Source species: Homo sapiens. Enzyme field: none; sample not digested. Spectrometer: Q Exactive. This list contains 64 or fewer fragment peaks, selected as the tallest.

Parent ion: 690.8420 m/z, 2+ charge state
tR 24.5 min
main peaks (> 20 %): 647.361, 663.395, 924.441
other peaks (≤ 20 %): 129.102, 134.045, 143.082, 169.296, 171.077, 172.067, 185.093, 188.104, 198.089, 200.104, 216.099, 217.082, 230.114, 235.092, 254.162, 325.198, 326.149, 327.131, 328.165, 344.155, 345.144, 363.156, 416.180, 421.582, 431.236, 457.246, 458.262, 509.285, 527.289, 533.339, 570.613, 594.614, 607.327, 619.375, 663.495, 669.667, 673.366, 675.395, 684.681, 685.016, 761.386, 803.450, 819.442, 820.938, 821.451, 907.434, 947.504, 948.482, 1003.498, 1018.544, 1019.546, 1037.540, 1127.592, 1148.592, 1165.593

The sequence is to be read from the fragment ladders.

The precursor, m/z 690.8420 with charge state 2+, has neutral mass 1379.669 Da.

y series, C-terminal end first, starting from the mass of water plus a proton (19.018):
y1 134.045: +115.027 = D
y2 235.092: +101.047 = T
y3 363.156: +128.064 = Q
y 761.386: +398.230 = a gap, not read here
y 924.441: +163.055 = Y
y 1037.540: +113.099 = L/I
y 1165.593: +128.053 = Q
Step from the last y ion to MH+: 215.08 = tentatively N + T, or Q + S, order unknown

b ions in order from the N-terminus, measured from a proton (1.007):
b2 216.099: +215.092 = tentatively N + T, or Q + S, order unknown
b3 344.155: +128.056 = Q
b4 457.246: +113.091 = L/I
b 819.442: +362.196 = a gap, not read here
b 947.504: +128.062 = Q
b 1018.544: +71.040 = A
The whole peptide (MH+ - H2O) lies 344.12 above the last b ion, matching a gap, not read here

From b 819.442, y 761.386 and the neutral mass: 199.14 = tentatively A + K, order unknown

Combined: (215.092 Da)QLY(199.14 Da)QAQTD. These steps give only the mass of each gap. Any L could be I.

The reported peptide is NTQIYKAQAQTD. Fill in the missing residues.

Gap 215.092 -> NT (215.091)
Gap 199.14 -> KA (199.132)
Its calculated mass is 1379.668 Da, and the precursor gives 1379.669.

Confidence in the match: 0.99
Peak labels:
y(1) 134.045
a(2) 188.104
b(2)-H2O 198.089
b(2) 216.099
y(2)-H2O 217.082
y(2) 235.092
b(3)-H2O 326.149
b(3)-NH3 327.131
internal-QAQ 328.165
b(3) 344.155
y(3)-H2O 345.144
y(3) 363.156
y(4)-H2O 416.180
b(4) 457.246
y(7) 761.386
b(7) 819.442
y(8)-NH3 907.434
y(8) 924.441
b(8) 947.504
b(9) 1018.544
y(9) 1037.540
y(10) 1165.593